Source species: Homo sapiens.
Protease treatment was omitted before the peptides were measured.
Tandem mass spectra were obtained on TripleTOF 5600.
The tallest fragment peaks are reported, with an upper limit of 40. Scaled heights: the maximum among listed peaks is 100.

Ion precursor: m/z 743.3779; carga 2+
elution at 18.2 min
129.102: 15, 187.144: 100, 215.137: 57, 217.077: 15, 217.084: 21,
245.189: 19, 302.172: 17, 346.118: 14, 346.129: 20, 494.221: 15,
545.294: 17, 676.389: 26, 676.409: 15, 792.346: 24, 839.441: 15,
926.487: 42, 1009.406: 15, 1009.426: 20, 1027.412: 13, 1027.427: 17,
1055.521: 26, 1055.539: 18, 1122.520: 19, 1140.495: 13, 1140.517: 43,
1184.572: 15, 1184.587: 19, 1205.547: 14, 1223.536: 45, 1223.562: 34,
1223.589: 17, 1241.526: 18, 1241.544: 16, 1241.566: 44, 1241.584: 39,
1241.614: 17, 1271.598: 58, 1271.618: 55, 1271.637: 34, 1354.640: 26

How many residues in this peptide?
13 residues.

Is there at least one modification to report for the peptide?
Nope.

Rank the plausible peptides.
TLSEESYKDSTLI
P(correct): 0.99

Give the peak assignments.
a2 (187.144), b2 (215.137), internal SE (217.084), y2 (245.189), b3 (302.172), internal SYKD (494.221), y6 (676.389), b7-H2O (792.346), y7 (839.441), y8 (926.487), y9 (1055.521), b10 (1140.495), y10 (1184.572), b11-H2O (1223.536), b11 (1241.544), y11 (1271.598), b12 (1354.640)

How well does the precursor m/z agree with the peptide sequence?
The calculated m/z equals 743.3696; accordingly, the error equals +11.2 ppm.

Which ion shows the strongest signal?
m/z 187.144 represents a2, namely the first 2 residues (TL), charge 1+, minus CO.

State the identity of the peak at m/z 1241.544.
The m/z 1241.544 peak is b11, meaning the first 11 residues (TLSEESYKDST), charge 1+.